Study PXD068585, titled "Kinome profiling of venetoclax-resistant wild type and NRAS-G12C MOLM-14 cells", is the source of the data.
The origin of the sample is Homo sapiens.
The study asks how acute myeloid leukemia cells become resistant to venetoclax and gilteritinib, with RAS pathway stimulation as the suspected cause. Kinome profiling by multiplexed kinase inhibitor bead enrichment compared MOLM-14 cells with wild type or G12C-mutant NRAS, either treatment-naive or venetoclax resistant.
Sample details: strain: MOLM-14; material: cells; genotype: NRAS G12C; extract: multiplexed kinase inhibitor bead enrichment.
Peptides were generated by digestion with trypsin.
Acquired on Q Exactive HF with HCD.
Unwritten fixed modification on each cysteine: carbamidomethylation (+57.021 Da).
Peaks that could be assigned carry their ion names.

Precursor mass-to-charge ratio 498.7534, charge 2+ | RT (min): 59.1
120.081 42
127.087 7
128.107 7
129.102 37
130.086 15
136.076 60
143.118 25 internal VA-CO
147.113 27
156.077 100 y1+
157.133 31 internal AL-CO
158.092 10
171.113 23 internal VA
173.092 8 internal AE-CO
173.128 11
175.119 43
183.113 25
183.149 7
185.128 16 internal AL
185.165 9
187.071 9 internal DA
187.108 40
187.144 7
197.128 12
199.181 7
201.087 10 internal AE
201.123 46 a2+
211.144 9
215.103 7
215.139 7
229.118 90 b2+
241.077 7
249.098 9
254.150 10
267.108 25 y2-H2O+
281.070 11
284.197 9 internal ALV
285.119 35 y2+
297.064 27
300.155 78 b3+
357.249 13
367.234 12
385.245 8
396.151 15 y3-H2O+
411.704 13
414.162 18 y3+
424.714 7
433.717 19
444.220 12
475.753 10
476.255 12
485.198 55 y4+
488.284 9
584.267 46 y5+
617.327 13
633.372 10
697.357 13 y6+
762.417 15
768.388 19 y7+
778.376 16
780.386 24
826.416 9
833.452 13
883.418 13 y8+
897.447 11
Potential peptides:
1. LDALVAEEH (0.99)
Precursor mass error: -0.1 ppm; Share of listed intensity explained: 50%; Bond coverage: 8 of 8; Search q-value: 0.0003; Source protein: ADP-sugar pyrophosphatase (NUDT5, Q9UKK9); Organism: Homo sapiens; Termini: one end was not made by the enzyme